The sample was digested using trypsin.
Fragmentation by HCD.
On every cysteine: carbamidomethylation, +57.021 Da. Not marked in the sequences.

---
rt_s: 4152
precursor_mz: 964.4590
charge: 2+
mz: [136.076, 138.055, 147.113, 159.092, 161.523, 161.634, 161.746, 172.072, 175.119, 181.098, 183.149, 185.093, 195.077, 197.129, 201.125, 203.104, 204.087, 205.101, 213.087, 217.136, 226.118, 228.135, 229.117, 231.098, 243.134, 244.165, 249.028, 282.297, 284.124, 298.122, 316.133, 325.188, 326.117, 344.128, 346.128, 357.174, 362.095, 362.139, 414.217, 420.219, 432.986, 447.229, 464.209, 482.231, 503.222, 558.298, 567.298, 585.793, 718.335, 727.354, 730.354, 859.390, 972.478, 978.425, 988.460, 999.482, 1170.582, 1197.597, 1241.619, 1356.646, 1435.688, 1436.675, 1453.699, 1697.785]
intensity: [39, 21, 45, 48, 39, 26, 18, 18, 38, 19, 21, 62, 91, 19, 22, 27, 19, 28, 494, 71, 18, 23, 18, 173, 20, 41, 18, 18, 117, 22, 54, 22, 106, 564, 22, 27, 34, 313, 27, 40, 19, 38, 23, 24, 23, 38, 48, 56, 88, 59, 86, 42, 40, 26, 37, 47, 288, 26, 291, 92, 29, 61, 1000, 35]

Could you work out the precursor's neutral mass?
First m/z − 1.00728, then × 2: 1926.903 Da.

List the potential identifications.
ETMIPDAPTLEYFTSGR
Confidence in the match: 99%

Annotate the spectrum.
175.119 y1
420.219 y4
730.354 y6
859.390 y7
972.478 y8
1170.582 y10
585.793 y10^2
1241.619 y11
1356.646 y12
1453.699 y13
727.354 y13^2
231.098 b2
362.139 b3
1435.688 y13-H2O
1436.675 y13-NH3
213.087 b2-H2O
344.128 b3-H2O
203.104 a2
243.134 internal-LE
284.124 internal-PDA
136.076 Imm-Y

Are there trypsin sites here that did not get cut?
None present.

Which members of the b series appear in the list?
b2 and b3.

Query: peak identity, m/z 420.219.
The annotation at m/z 420.219 is y4, which stands for the last 4 residues (TSGR), charge 1+.